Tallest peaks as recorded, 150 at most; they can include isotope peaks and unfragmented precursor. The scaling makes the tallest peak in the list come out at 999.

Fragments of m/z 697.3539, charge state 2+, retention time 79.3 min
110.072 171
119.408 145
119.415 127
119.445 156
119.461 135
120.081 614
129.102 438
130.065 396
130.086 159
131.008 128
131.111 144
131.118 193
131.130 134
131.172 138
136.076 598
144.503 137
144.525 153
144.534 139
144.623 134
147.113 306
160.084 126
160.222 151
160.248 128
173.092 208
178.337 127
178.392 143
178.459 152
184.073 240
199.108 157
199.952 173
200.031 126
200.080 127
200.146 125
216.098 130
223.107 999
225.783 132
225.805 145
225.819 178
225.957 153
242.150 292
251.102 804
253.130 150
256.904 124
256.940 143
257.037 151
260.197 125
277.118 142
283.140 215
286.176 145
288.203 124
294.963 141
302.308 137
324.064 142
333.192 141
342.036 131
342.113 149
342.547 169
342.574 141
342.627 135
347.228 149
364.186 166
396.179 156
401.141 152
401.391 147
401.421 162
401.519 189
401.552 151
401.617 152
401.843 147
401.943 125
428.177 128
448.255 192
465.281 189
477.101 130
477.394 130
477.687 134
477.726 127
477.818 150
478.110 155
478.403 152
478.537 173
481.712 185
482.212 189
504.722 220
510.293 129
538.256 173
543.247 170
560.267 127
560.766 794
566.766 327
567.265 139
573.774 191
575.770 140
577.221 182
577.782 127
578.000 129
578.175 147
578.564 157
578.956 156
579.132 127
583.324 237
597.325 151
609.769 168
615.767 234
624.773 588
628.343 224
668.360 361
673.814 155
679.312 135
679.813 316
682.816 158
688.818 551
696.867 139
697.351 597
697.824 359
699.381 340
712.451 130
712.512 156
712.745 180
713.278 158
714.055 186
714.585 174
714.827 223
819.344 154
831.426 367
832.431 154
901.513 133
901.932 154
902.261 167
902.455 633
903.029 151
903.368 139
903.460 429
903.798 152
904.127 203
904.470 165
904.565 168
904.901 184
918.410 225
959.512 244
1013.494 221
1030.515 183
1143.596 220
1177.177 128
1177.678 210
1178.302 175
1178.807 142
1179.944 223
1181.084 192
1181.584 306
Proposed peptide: SYLQAYASYSLK (prob. 0.99)
Modified residues: none
Chemical formula: C65H96N14O20
Theoretical neutral mass: 1392.6925 Da
Precursor error: +0.5 ppm
Bonds covered: 10 of 11
Species: Phaffia rhodozyma
Assignments: a2 223.11; b2 251.10; y8 902.46; imm(Y) 136.08; prec²⁺ 697.35; y1-H2O 129.10; y8 iso1 903.46; y7 831.43; y6 668.36; y1 147.11; y9-NH3 1013.49; y10 1143.60; y9 1030.52; b3 364.19; y8 iso2 904.47; y1-NH3 130.09; y7 iso1 832.43; y5 597.33; y3 347.23; y4 510.29; y2 260.20

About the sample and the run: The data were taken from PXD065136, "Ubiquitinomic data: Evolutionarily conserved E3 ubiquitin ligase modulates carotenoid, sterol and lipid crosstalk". The sample was sourced from Phaffia rhodozyma. The study asks how the E3 ubiquitin ligase PTR1 regulates carotenoid, sterol and lipid metabolism in the astaxanthin-producing yeast Xanthophyllomyces dendrorhous. Ubiquitinated peptides from wild-type strain CBS 6938 cells were compared with those from a PTR1-disrupted mutant. Sample conditions: strain: CBS 6938; material: cells; time: 12 h culture; extract: K-ε-GG ubiquitin remnant peptide enrichment. Enzyme: trypsin. Spectra were acquired by HCD fragmentation; the instrument was Q Exactive HF-X.